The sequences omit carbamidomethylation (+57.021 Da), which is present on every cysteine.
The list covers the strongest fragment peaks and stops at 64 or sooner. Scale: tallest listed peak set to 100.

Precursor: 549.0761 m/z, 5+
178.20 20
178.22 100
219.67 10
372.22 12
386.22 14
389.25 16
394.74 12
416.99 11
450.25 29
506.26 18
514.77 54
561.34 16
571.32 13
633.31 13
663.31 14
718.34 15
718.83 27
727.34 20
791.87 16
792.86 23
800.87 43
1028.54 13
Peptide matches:
* KKDQVTAQEIFQDNHEDGPTAK(+114.04)K (0.65)
* KKDQVTAQEIFQDNHEDGPTAKK(+114.04) (0.20)
The doubt is over which residue is modified.
Protein: X-ray repair cross-complementing protein 5 (XRCC5, P13010); Precursor neutral mass: 2740.344 Da
Interpreted peaks under the best match:
178.20 20 ?
178.22 100 ?
219.67 10 ?
372.22 12 b3
386.22 14 b7++
389.25 16 y2
394.74 12 ?
416.99 11 ?
450.25 29 b8++
506.26 18 b9-NH3++
514.77 54 b9++
561.34 16 y4
571.32 13 b10++
633.31 13 ?
663.31 14 y11++
718.34 15 y12-H2O++
718.83 27 y12-NH3++
727.34 20 y12++
791.87 16 y13-H2O++
792.86 23 ?
800.87 43 y13++
1028.54 13 b9

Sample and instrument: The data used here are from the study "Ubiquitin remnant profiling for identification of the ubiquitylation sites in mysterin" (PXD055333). Organism: Homo sapiens. Sample conditions: strain: HEK293T; material: cells; extract: K-ε-GG ubiquitin remnant peptide enrichment. The digest was prepared with trypsin. The fragmentation method was HCD, and the measurements were made on Orbitrap Fusion Lumos.